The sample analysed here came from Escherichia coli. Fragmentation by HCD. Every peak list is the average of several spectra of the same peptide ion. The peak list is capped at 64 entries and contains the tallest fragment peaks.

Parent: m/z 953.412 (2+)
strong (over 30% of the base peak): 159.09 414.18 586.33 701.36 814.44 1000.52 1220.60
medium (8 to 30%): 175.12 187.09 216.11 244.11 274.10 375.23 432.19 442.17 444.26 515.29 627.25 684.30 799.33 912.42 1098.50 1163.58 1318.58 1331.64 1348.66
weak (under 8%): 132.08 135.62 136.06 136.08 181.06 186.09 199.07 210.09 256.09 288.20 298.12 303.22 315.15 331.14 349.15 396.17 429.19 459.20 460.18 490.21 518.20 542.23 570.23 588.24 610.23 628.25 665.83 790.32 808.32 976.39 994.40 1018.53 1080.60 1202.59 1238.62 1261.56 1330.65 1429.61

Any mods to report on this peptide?
Yes - phosphorylation on S13.

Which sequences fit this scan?
1. ESGWQGYWIDAAS[Phospho]SLR | 95%

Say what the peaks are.
175.12 → y1
288.20 → y2
375.23 → y3
542.23 → y4
684.30 → y6
799.33 → y7
912.42 → y8
1098.50 → y9
1261.56 → y10
1318.58 → y11
274.10 → b3
460.18 → b4
588.24 → b5
808.32 → b7
994.40 → b8
444.26 → y4-H3PO4
515.29 → y5-H3PO4
586.33 → y6-H3PO4
701.36 → y7-H3PO4
814.44 → y8-H3PO4
1000.52 → y9-H3PO4
1163.58 → y10-H3PO4
1220.60 → y11-H3PO4
1348.66 → y12-H3PO4
1429.61 → y12-NH3
199.07 → b2-H2O
256.09 → b3-H2O
442.17 → b4-H2O
570.23 → b5-H2O
627.25 → b6-H2O
790.32 → b7-H2O
976.39 → b8-H2O
432.19 → a4
186.09 → int QG
216.11 → int GW-CO
244.11 → int GW
315.15 → int WQ
331.14 → int SGW
349.15 → int QGY
429.19 → int GWQG
459.20 → int SGWQ
136.08 → imm Y
159.09 → imm W
628.25 → b6-H2O 13C